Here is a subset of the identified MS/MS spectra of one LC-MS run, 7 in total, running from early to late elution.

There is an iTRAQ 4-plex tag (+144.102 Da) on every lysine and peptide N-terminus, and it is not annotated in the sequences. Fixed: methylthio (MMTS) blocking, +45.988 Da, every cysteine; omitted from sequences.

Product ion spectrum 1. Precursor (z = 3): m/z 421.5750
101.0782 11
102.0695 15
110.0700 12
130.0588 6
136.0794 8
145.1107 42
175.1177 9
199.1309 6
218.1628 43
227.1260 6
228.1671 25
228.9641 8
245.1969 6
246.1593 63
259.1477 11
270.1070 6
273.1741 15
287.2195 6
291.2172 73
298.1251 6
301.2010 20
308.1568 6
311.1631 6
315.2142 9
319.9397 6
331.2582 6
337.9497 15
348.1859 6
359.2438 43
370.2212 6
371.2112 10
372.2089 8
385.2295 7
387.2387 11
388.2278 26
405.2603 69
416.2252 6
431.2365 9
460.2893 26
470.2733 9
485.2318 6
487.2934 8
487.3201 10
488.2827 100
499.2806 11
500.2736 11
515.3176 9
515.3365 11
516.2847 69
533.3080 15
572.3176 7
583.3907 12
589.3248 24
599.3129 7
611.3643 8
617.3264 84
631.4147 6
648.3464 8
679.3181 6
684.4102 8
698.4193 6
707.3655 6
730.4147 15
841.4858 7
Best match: TIEELQNK, 99%
Protein match: Keratin, type I cytoskeletal 17 (KRT17, Q04695)
Order not shown by the fragments: none
Annotated peaks:
101.0782 11 ?
102.0695 15 ?
110.0700 12 ?
130.0588 6 ?
136.0794 8 ?
145.1107 42 intact tag
175.1177 9 ?
199.1309 6 ?
218.1628 43 a1
227.1260 6 ?
228.1671 25 ?
228.9641 8 ?
245.1969 6 ?
246.1593 63 b1
259.1477 11 ?
270.1070 6 ?
273.1741 15 ?
287.2195 6 ?
291.2172 73 y1
298.1251 6 ?
301.2010 20 ?
308.1568 6 ?
311.1631 6 ?
315.2142 9 ?
319.9397 6 ?
331.2582 6 ?
337.9497 15 ?
348.1859 6 ?
359.2438 43 b2
370.2212 6 ?
371.2112 10 ?
372.2089 8 ?
385.2295 7 ?
387.2387 11 ?
388.2278 26 y5^2
405.2603 69 y2
416.2252 6 ?
431.2365 9 ?
460.2893 26 a3
470.2733 9 b3-H2O
485.2318 6 ?
487.2934 8 ?
487.3201 10 ?
488.2827 100 b3
499.2806 11 ?
500.2736 11 ?
515.3176 9 ?
515.3365 11 ?
516.2847 69 ?
533.3080 15 ?
572.3176 7 ?
583.3907 12 ?
589.3248 24 ?
599.3129 7 b4-H2O
611.3643 8 ?
617.3264 84 b4
631.4147 6 ?
648.3464 8 ?
679.3181 6 ?
684.4102 8 ?
698.4193 6 ?
707.3655 6 ?
730.4147 15 b5
841.4858 7 ?

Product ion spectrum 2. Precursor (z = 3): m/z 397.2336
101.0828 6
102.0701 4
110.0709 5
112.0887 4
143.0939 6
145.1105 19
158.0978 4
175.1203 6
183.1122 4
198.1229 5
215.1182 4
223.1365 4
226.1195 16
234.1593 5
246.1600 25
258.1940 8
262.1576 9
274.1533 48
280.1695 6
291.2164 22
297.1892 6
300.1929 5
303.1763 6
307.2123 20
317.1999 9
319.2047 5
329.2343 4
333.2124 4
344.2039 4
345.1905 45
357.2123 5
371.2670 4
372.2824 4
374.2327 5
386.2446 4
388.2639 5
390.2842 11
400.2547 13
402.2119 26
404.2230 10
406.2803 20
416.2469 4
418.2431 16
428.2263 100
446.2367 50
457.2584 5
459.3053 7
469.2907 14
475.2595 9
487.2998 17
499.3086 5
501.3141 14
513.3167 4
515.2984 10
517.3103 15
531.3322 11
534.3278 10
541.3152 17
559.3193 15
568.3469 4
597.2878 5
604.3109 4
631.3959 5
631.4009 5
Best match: IAASVEATAGR, 90%
Protein match: Small ribosomal subunit protein uS4 (rpsD, B5EM98)
Order not shown by the fragments: A3-S4, A9-G10
Annotated peaks:
101.0828 6 ?
102.0701 4 ?
110.0709 5 ?
112.0887 4 R-NH3 immonium
143.0939 6 ?
145.1105 19 intact tag
158.0978 4 ?
175.1203 6 y1
183.1122 4 ?
198.1229 5 ?
215.1182 4 ?
223.1365 4 ?
226.1195 16 ?
234.1593 5 ?
246.1600 25 ?
258.1940 8 b1
262.1576 9 ?
274.1533 48 ?
280.1695 6 ?
291.2164 22 ?
297.1892 6 ?
300.1929 5 ?
303.1763 6 y3
307.2123 20 ?
317.1999 9 ?
319.2047 5 ?
329.2343 4 b2
333.2124 4 ?
344.2039 4 ?
345.1905 45 ?
357.2123 5 ?
371.2670 4 ?
372.2824 4 ?
374.2327 5 ?
386.2446 4 ?
388.2639 5 ?
390.2842 11 ?
400.2547 13 ?
402.2119 26 ?
404.2230 10 y4
406.2803 20 ?
416.2469 4 ?
418.2431 16 ?
428.2263 100 ?
446.2367 50 ?
457.2584 5 y5-H2O
459.3053 7 a4
469.2907 14 b4-H2O
475.2595 9 y5
487.2998 17 b4
499.3086 5 ?
501.3141 14 ?
513.3167 4 ?
515.2984 10 ?
517.3103 15 ?
531.3322 11 ?
534.3278 10 ?
541.3152 17 ?
559.3193 15 ?
568.3469 4 b5-H2O
597.2878 5 ?
604.3109 4 y6
631.3959 5 ?
631.4009 5 ?

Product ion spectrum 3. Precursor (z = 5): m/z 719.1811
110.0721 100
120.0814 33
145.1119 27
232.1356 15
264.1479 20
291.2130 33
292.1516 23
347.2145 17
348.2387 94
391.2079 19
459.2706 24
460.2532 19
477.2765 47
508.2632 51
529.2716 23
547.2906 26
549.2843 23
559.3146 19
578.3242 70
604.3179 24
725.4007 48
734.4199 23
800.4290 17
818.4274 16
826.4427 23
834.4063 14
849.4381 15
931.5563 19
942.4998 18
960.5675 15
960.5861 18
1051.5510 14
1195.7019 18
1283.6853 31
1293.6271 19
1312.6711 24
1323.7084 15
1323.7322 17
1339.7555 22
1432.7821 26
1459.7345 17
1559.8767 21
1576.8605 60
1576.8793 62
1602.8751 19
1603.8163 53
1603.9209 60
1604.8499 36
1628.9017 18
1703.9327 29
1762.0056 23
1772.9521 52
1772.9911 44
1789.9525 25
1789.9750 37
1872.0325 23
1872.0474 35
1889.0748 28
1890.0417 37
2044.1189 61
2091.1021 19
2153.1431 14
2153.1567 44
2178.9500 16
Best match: FTDTKGKEQHVSVPGHVIEEDTFTEGK, 90%
Protein match: Glutamine synthetase (glnA, P07804)
Order not shown by the fragments: F1-E8, S12-V13, P14-G15, H16-D21
Annotated peaks:
110.0721 100 H immonium
120.0814 33 F immonium
145.1119 27 ?
232.1356 15 ?
264.1479 20 ?
291.2130 33 y1
292.1516 23 ?
347.2145 17 ?
348.2387 94 y2
391.2079 19 VPGH internal
459.2706 24 y3-H2O
460.2532 19 y3-NH3
477.2765 47 y3
508.2632 51 ?
529.2716 23 ?
547.2906 26 ?
549.2843 23 ?
559.3146 19 ?
578.3242 70 y4
604.3179 24 ?
725.4007 48 y5
734.4199 23 b9^2
800.4290 17 ?
818.4274 16 ?
826.4427 23 y6
834.4063 14 ?
849.4381 15 ?
931.5563 19 ?
942.4998 18 ?
960.5675 15 ?
960.5861 18 ?
1051.5510 14 ?
1195.7019 18 ?
1283.6853 31 ?
1293.6271 19 ?
1312.6711 24 ?
1323.7084 15 ?
1323.7322 17 ?
1339.7555 22 b8
1432.7821 26 ?
1459.7345 17 ?
1559.8767 21 ?
1576.8605 60 ?
1576.8793 62 a10
1602.8751 19 ?
1603.8163 53 ?
1603.9209 60 ?
1604.8499 36 b10
1628.9017 18 ?
1703.9327 29 b11
1762.0056 23 ?
1772.9521 52 b12-H2O
1772.9911 44 ?
1789.9525 25 ?
1789.9750 37 ?
1872.0325 23 b13-H2O
1872.0474 35 ?
1889.0748 28 ?
1890.0417 37 b13
2044.1189 61 b15
2091.1021 19 ?
2153.1431 14 ?
2153.1567 44 ?
2178.9500 16 ?

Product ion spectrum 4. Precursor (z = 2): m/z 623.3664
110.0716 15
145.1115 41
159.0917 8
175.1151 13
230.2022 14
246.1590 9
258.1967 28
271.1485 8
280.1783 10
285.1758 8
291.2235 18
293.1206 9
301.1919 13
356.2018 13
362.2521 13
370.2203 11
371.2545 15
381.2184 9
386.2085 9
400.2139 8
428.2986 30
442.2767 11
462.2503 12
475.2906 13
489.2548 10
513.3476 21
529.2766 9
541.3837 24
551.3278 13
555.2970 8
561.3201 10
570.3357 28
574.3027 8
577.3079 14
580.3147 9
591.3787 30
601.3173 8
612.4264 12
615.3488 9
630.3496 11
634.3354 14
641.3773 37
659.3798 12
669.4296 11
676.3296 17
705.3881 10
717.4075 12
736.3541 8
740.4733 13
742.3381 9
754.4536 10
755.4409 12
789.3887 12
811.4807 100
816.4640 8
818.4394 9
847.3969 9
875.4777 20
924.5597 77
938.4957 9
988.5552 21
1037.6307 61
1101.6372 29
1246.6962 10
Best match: LIGIAGAAIM(ox)R, 99%
Protein match: Roadblock/LAMTOR2 domain-containing protein (DN052_14575, A0A2W1KLE1)
Order not shown by the fragments: A8-R11
Annotated peaks:
110.0716 15 ?
145.1115 41 ?
159.0917 8 ?
175.1151 13 ?
230.2022 14 a1
246.1590 9 ?
258.1967 28 b1
271.1485 8 ?
280.1783 10 ?
285.1758 8 ?
291.2235 18 ?
293.1206 9 ?
301.1919 13 ?
356.2018 13 ?
362.2521 13 ?
370.2203 11 ?
371.2545 15 ?
381.2184 9 ?
386.2085 9 ?
400.2139 8 ?
428.2986 30 b3
442.2767 11 y4-CH4SO
462.2503 12 ?
475.2906 13 ?
489.2548 10 y4-NH3
513.3476 21 ?
529.2766 9 ?
541.3837 24 b4
551.3278 13 ?
555.2970 8 ?
561.3201 10 ?
570.3357 28 y6-CH4SO
574.3027 8 ?
577.3079 14 y5
580.3147 9 ?
591.3787 30 prec-CH4SO^2
601.3173 8 ?
612.4264 12 b5
615.3488 9 ?
630.3496 11 ?
634.3354 14 y6
641.3773 37 ?
659.3798 12 ?
669.4296 11 b6
676.3296 17 ?
705.3881 10 ?
717.4075 12 ?
736.3541 8 ?
740.4733 13 b7
742.3381 9 ?
754.4536 10 y8-CH4SO
755.4409 12 ?
789.3887 12 ?
811.4807 100 y9-CH4SO
816.4640 8 ?
818.4394 9 y8
847.3969 9 ?
875.4777 20 y9
924.5597 77 y10-CH4SO
938.4957 9 ?
988.5552 21 y10
1037.6307 61 ?
1101.6372 29 ?
1246.6962 10 ?

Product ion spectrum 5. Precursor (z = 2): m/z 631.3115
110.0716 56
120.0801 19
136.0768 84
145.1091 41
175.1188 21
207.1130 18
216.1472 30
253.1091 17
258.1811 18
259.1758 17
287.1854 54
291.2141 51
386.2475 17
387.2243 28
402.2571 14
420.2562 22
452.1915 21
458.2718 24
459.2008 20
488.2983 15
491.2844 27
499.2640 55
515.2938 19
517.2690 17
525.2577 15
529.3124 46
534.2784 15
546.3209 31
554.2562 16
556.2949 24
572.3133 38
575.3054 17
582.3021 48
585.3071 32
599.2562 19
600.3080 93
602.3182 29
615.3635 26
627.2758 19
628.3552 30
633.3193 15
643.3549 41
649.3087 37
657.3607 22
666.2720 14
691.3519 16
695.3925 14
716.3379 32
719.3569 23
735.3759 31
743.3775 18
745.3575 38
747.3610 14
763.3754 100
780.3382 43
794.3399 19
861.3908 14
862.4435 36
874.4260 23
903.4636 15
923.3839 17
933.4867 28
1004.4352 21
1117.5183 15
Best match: AAPDTYVAYF, 99%
Order not shown by the fragments: P3-D4, Y9-F10
Annotated peaks:
110.0716 56 ?
120.0801 19 F immonium
136.0768 84 Y immonium
145.1091 41 intact tag
175.1188 21 ?
207.1130 18 ?
216.1472 30 b1
253.1091 17 ?
258.1811 18 ?
259.1758 17 ?
287.1854 54 b2
291.2141 51 ?
386.2475 17 ?
387.2243 28 ?
402.2571 14 ?
420.2562 22 ?
452.1915 21 ?
458.2718 24 ?
459.2008 20 ?
488.2983 15 ?
491.2844 27 ?
499.2640 55 b4
515.2938 19 ?
517.2690 17 ?
525.2577 15 ?
529.3124 46 ?
534.2784 15 ?
546.3209 31 ?
554.2562 16 ?
556.2949 24 ?
572.3133 38 a5
575.3054 17 ?
582.3021 48 b5-H2O
585.3071 32 ?
599.2562 19 ?
600.3080 93 b5
602.3182 29 ?
615.3635 26 ?
627.2758 19 ?
628.3552 30 ?
633.3193 15 ?
643.3549 41 ?
649.3087 37 ?
657.3607 22 ?
666.2720 14 ?
691.3519 16 ?
695.3925 14 ?
716.3379 32 ?
719.3569 23 ?
735.3759 31 a6
743.3775 18 ?
745.3575 38 b6-H2O
747.3610 14 ?
763.3754 100 b6
780.3382 43 ?
794.3399 19 ?
861.3908 14 ?
862.4435 36 b7
874.4260 23 ?
903.4636 15 ?
923.3839 17 ?
933.4867 28 b8
1004.4352 21 ?
1117.5183 15 ?

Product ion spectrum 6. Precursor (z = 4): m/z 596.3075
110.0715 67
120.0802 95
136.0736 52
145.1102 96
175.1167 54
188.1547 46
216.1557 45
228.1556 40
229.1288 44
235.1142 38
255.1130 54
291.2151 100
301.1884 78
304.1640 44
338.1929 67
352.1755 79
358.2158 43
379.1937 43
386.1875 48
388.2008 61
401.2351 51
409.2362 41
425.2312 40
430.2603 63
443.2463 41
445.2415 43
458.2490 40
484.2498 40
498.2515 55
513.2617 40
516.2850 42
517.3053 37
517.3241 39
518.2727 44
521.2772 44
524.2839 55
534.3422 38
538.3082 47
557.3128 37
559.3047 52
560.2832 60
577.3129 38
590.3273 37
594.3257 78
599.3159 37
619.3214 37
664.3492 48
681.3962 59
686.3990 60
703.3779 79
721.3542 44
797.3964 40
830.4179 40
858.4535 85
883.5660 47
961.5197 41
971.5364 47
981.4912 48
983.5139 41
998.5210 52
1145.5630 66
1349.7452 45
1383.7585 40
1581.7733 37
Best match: ATQNYMDRIFGMESFKR, 90%
Protein match: Stringent starvation protein A (DN052_07095, A0A2W1K6Y4)
Order not shown by the fragments: A1-N4, Y5-I9, M12-K16
Annotated peaks:
110.0715 67 ?
120.0802 95 F immonium
136.0736 52 Y immonium
145.1102 96 intact tag
175.1167 54 y1
188.1547 46 a1
216.1557 45 ?
228.1556 40 ?
229.1288 44 ?
235.1142 38 ?
255.1130 54 ?
291.2151 100 ?
301.1884 78 ?
304.1640 44 ?
338.1929 67 ?
352.1755 79 ?
358.2158 43 ?
379.1937 43 ?
386.1875 48 ?
388.2008 61 ?
401.2351 51 ?
409.2362 41 ?
425.2312 40 ?
430.2603 63 ?
443.2463 41 ?
445.2415 43 ?
458.2490 40 ?
484.2498 40 ?
498.2515 55 ?
513.2617 40 ?
516.2850 42 ?
517.3053 37 ?
517.3241 39 ?
518.2727 44 ?
521.2772 44 ?
524.2839 55 ?
534.3422 38 ?
538.3082 47 ?
557.3128 37 ?
559.3047 52 b4
560.2832 60 ?
577.3129 38 ?
590.3273 37 ?
594.3257 78 ?
599.3159 37 ?
619.3214 37 b9^2
664.3492 48 ?
681.3962 59 ?
686.3990 60 ?
703.3779 79 ?
721.3542 44 b11^2
797.3964 40 ?
830.4179 40 ?
858.4535 85 ?
883.5660 47 ?
961.5197 41 ?
971.5364 47 ?
981.4912 48 y7-NH3
983.5139 41 ?
998.5210 52 y7
1145.5630 66 ?
1349.7452 45 ?
1383.7585 40 ?
1581.7733 37 ?

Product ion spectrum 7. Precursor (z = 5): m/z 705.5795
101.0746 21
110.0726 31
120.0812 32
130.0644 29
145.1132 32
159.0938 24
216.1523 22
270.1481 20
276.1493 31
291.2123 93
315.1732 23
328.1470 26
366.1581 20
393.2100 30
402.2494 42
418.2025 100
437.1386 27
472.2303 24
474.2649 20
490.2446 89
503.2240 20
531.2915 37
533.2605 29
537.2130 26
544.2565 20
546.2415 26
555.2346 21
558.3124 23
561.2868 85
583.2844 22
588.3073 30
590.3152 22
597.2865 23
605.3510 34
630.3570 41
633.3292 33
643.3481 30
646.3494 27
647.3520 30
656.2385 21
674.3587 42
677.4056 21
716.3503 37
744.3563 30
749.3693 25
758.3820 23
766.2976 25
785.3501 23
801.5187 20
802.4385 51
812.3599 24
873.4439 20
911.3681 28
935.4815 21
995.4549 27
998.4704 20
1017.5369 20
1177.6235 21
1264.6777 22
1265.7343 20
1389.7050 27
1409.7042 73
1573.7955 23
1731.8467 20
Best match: GTDIVLGGNVGHQVDMVLANPDLEEEEKTR, 90%
Protein match: Protein translocase subunit SecA (secA, B5ELD9)
Order not shown by the fragments: G1-D3, L6-H12, Q13-N20, P21-D22, L23-E24, E27-R30
Annotated peaks:
101.0746 21 ?
110.0726 31 H immonium
120.0812 32 ?
130.0644 29 ?
145.1132 32 ?
159.0938 24 ?
216.1523 22 ?
270.1481 20 ?
276.1493 31 ?
291.2123 93 ?
315.1732 23 ?
328.1470 26 ?
366.1581 20 ?
393.2100 30 y8^3
402.2494 42 ?
418.2025 100 b3
437.1386 27 ?
472.2303 24 ?
474.2649 20 ?
490.2446 89 ?
503.2240 20 ?
531.2915 37 b4
533.2605 29 ?
537.2130 26 ?
544.2565 20 ?
546.2415 26 ?
555.2346 21 ?
558.3124 23 ?
561.2868 85 ?
583.2844 22 ?
588.3073 30 ?
590.3152 22 ?
597.2865 23 ?
605.3510 34 ?
630.3570 41 b5
633.3292 33 ?
643.3481 30 ?
646.3494 27 ?
647.3520 30 ?
656.2385 21 ?
674.3587 42 ?
677.4056 21 y4
716.3503 37 ?
744.3563 30 ?
749.3693 25 ?
758.3820 23 ?
766.2976 25 ?
785.3501 23 ?
801.5187 20 ?
802.4385 51 ?
812.3599 24 ?
873.4439 20 ?
911.3681 28 ?
935.4815 21 y6
995.4549 27 ?
998.4704 20 ?
1017.5369 20 ?
1177.6235 21 y8
1264.6777 22 b12
1265.7343 20 ?
1389.7050 27 y10
1409.7042 73 ?
1573.7955 23 ?
1731.8467 20 ?

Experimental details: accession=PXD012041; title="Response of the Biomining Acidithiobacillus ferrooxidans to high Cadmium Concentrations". The sample originates from Acidithiobacillus ferrooxidans ATCC 53993. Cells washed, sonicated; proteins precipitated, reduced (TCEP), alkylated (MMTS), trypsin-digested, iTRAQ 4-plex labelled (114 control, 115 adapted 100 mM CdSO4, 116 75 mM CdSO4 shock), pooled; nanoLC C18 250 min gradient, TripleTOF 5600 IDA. Sample details: strain: ATCC 53993; material: cells; itraq mix: control (114), adapted to 100 mM CdSO4 (115), 60 min shock in 75 mM CdSO4 (116). Peptides were generated by digestion with trypsin. Which instrument? TripleTOF 5600.